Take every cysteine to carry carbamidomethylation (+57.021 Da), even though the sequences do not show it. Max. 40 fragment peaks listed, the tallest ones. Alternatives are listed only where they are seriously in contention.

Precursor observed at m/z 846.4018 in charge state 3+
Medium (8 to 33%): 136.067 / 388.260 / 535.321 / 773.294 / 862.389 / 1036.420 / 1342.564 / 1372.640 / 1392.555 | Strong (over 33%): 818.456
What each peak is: y6 at 818.456 | y4 at 535.321 | y3 at 388.260
First choice: VFSSTEDAESIFDYQPWFIQK (uncertain)
Neutral mass: 2536.184 Da

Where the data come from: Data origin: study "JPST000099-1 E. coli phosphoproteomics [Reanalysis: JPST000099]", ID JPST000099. Species sampled: Escherichia coli. Conditions of this sample: extract: phosphopeptide enrichment. Digestion protease: trypsin. Data were collected on TripleTOF 5600.